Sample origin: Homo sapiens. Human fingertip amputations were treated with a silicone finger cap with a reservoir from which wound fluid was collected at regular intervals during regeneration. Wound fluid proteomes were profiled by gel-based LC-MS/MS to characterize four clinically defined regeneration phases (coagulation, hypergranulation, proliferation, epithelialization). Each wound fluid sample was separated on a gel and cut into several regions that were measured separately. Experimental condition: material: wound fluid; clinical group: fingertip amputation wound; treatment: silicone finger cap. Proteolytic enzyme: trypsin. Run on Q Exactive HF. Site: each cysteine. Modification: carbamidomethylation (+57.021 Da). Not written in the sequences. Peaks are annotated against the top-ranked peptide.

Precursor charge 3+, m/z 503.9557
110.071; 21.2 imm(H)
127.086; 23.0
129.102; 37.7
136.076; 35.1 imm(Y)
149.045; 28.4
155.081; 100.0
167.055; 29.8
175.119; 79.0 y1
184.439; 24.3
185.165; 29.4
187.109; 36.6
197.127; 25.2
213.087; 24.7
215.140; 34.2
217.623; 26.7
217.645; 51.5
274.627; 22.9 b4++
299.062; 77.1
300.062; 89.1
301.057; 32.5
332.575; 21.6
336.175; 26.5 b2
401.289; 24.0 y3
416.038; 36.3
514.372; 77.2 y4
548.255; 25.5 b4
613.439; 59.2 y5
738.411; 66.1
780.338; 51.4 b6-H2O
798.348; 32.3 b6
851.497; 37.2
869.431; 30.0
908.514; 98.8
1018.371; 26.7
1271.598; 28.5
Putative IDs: {"(+42.01)-RHPDYSVVLLLR": "moderate"}
Precursor neutral mass: 1508.845 Da